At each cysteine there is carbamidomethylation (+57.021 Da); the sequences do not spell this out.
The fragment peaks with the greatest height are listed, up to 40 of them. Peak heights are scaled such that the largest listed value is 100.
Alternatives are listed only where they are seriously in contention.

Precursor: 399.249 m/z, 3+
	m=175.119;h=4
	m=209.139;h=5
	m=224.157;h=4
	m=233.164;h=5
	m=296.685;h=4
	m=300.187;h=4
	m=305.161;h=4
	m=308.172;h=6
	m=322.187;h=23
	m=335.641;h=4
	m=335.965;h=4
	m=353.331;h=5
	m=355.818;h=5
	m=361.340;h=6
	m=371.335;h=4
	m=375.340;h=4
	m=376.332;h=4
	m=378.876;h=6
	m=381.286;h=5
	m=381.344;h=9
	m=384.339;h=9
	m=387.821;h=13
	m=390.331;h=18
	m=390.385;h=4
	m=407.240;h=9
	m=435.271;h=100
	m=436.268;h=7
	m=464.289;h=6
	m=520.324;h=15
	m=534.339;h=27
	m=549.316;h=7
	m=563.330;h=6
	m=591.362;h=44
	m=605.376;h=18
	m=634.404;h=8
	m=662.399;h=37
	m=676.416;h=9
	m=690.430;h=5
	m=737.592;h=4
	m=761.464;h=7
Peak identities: 175.119 y1, 322.187 y2, 435.271 y3, 534.339 y4, 605.376 y5, 676.416 y6, 308.172 b3, 407.240 b4, 520.324 b5, 591.362 b6, 662.399 b7, 761.464 b8, 305.161 y2-NH3, 634.404 a7
Match: AHVVLAAVLFR
Confidence: secure
Could also be: n/a
Bond coverage: 8 of 10
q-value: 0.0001
Neutral mass: 1194.725 Da

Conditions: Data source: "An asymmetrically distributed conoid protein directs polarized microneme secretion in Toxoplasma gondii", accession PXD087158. Sample: Toxoplasma gondii ME49. Digestion of the proteins employed trypsin.